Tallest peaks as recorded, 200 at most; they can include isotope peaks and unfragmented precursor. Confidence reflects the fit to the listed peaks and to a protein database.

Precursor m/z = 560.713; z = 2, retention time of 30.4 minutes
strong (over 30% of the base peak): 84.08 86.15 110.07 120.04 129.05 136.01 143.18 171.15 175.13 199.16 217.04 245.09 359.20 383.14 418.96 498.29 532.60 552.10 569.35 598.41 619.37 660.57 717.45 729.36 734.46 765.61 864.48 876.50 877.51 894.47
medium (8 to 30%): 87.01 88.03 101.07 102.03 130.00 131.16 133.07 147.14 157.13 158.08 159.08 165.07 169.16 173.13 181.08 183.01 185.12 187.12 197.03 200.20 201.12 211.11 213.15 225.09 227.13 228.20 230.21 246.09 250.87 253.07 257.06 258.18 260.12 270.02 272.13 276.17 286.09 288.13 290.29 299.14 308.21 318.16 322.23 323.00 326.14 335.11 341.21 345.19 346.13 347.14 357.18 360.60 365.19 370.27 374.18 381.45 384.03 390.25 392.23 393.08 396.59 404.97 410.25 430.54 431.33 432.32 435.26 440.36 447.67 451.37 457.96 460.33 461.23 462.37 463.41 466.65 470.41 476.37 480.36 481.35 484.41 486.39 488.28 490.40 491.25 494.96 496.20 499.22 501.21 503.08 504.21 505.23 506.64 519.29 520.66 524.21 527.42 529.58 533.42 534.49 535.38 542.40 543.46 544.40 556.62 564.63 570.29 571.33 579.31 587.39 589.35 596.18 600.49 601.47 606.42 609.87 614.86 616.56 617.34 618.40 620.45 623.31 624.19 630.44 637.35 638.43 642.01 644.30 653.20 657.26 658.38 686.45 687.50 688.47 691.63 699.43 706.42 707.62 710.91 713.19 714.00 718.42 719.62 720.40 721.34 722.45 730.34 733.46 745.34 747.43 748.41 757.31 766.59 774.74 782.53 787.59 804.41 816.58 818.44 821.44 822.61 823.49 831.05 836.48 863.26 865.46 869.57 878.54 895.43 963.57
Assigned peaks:
y1+ +R	175.13
y2+ +C[Carbamidomethyl]	335.11
y3+ +Y	498.29
y4+ +A	569.35
y5+ +C[Carbamidomethyl]	729.36
y6+ +F	876.50
b2+ +DE	245.09
b3+ +F	392.23
b5+ +C[Carbamidomethyl]A	623.31
b2-H2O+	227.13
b3-H2O+	374.18
a1+	88.03
a2+	217.04
Imm-F	120.04
Imm-Y	136.01
y3+ 13C	499.22
y4+ 13C	570.29
b5+ 13C	624.19
y5+ 13C	730.34
y6+ 13C	877.51
Top candidate: DEFC[Carbamidomethyl]AYC[Carbamidomethyl]R
Chance of being right: 99%
PTMs: carbamidomethylation on C4 and carbamidomethylation on C7; Elemental formula: C46H65N13O16S2; Intensity explained: 19%; Bond coverage: 6 of 7; Protein: Flavodoxin domain-containing protein (TGME49_249320, A0A125YFL0); Residues: 594-601; Species: Toxoplasma gondii; Residues the ladder does not order: D1-E2

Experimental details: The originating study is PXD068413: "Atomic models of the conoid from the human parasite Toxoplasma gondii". The material is from Toxoplasma gondii. Protein digestion was performed with trypsin. MS/MS acquired on Orbitrap Eclipse. MS2 resolution: low (0.5 m/z tolerance).